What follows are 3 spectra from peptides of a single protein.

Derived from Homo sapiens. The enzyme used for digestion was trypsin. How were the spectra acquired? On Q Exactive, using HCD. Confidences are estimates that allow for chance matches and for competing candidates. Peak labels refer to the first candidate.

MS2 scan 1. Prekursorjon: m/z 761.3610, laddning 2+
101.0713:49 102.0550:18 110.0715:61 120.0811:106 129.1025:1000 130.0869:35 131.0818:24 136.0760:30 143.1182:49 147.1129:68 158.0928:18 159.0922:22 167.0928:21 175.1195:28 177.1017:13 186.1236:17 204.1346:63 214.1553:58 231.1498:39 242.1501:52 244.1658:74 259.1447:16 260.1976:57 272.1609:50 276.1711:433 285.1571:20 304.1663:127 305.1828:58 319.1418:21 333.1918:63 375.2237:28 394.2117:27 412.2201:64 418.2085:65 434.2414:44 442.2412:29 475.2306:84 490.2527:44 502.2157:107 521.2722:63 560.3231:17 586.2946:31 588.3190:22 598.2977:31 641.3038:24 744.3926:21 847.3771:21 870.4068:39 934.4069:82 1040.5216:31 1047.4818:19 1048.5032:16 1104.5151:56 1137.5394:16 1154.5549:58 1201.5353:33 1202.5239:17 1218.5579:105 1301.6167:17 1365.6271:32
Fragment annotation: 147.11 y1+, 204.13 y2+, 305.18 y3+, 442.24 y4+, 586.29 y6+, 847.38 y8+, 934.41 y9+, 1047.48 y10+, 1104.52 y11+, 1218.56 y12+, 1365.63 y13+, 304.17 b2+, 418.21 b3+, 475.23 b4+, 588.32 b5+, 130.09 y1-NH3+, 186.12 y2-H2O+, 870.41 y9-CH4SO+, 1040.52 y11-CH4SO+, 1154.55 y12-CH4SO+, 1201.54 y12-NH3+, 129.10 a1+, 276.17 a2+, 560.32 a5+, 285.16 NGL internal, 319.14 FNG internal, 110.07 H immonium, 120.08 F immonium
Putative peptide: [Carbamidomethyl]-VFNGLSNM[Oxidation]GSHTGK - 0.90

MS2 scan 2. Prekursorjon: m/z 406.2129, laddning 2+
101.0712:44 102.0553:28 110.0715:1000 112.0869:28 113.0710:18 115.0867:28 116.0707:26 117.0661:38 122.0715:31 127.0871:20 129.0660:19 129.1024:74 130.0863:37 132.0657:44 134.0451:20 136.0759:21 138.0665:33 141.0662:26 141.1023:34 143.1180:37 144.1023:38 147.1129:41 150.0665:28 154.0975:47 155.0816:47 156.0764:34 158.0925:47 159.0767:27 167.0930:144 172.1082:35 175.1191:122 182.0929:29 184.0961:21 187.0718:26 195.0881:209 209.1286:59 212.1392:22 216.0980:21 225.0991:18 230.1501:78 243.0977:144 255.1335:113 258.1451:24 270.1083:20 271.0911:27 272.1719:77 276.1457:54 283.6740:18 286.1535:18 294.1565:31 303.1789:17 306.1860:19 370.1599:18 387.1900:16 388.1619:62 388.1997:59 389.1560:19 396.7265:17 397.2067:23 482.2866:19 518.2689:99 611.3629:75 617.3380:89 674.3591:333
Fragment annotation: 175.12 y1+, 303.18 y3+, 518.27 y5+, 617.34 y6+, 674.36 y7+, 195.09 b2+, 294.16 b3+, 158.09 y1-NH3+, 286.15 y3-NH3+, 276.15 b3-H2O+, 182.09 b4-H2O++, 167.09 a2+, 397.21 precursor-H2O++, 129.07 AG internal, 216.10 SQ internal, 101.07 Q immonium, 110.07 H immonium, 112.09 R-NH3 immonium
Putative peptide: HGVSQAGR - 0.95

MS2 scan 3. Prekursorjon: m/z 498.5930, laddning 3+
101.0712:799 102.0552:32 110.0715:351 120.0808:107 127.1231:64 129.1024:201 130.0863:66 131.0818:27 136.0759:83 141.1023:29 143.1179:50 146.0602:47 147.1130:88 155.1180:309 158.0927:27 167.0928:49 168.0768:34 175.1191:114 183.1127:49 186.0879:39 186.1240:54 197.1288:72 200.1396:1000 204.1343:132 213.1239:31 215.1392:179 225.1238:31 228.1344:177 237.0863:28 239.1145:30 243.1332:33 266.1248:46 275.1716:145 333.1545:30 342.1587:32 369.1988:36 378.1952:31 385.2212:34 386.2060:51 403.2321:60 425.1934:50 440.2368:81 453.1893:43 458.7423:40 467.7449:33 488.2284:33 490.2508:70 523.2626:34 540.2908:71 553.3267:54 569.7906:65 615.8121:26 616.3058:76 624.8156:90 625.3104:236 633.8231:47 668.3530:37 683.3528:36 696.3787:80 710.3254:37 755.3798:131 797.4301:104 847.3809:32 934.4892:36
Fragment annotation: 147.11 y1+, 204.13 y2+, 275.17 y3+, 403.23 y4+, 540.29 y5+, 696.38 y7+, 797.43 y8+, 934.49 y9+, 467.74 y9++, 569.79 y11++, 633.82 y12++, 683.35 y13++, 228.13 b2+, 129.10 y1-H2O+, 130.09 y1-NH3+, 186.12 y2-H2O+, 385.22 y4-H2O+, 386.21 y4-NH3+, 523.26 y5-NH3+, 458.74 y9-H2O++, 624.82 y12-H2O++, 625.31 y12-NH3++, 101.07 a1+, 200.14 a2+, 158.09 QG-CO internal, 186.09 QG internal, 239.11 HT internal, 266.12 HQ internal, 333.15 QGF internal, 342.16 GFH internal, 110.07 H immonium, 120.08 F immonium
Putative peptide: [Carbamidomethyl]-AVQGFHTGVHQAGK - 0.85

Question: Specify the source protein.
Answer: Suprabasin (SBSN, Q6UWP8).

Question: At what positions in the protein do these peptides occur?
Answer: VFNGLSNMGSHTGK (68-81), HGVSQAGR (410-417), AVQGFHTGVHQAGK (476-489).

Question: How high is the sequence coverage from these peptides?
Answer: The sequence coverage is 36 of 590 residues, equal to 6%.